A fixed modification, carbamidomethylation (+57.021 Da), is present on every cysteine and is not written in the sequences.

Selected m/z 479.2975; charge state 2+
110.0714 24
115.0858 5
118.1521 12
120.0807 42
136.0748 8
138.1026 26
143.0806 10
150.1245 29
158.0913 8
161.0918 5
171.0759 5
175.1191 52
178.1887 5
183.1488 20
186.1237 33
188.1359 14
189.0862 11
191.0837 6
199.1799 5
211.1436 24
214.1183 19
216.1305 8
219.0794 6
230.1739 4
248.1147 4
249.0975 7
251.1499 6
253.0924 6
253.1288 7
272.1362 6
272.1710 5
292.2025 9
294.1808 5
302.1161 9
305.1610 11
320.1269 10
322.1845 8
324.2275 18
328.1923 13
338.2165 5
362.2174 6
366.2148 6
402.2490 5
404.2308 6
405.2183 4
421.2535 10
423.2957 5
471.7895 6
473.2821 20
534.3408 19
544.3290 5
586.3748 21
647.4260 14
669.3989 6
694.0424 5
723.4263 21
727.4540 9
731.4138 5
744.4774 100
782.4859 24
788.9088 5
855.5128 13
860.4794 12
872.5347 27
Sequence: [+28.0313]-GQPLLVFR - 90%
Mods: dimethylation on the N-terminus | Error: -0.3 ppm | Bonds covered: 7 of 7 | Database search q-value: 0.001 | From protein: D-3-phosphoglycerate dehydrogenase (Phgdh, Q61753) | Location: 462-469 | Measured neutral mass: 956.580 Da | Stretches of unproven order: none
Peak assignments:
imm F 120.0807
y1-NH3 158.0913
y1 175.1191
internal-PL-CO 183.1488
a2 186.1237
internal-PL 211.1436
b2 214.1183
y2-NH3 305.1610
y2 322.1845
internal-PLL 324.2275
y3-NH3 404.2308
y3 421.2535
internal-PLLV 423.2957
y4 534.3408
y5 647.4260
y6-NH3 727.4540
y6 744.4774
y7-NH3 855.5128
y7 872.5347

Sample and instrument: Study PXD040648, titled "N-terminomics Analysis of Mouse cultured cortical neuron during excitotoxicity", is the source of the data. The sample was taken from Mus musculus. Experimental condition: strain: C57BL/6; material: primary cortical neurons (embryonic, 7 days in vitro); medium: neurobasal medium with B27; extract: N-terminal peptide enrichment (TAILS); fraction: fraction 2. The protein sample was treated with trypsin for digestion. MS instrument: LTQ Orbitrap | fragmentation: HCD.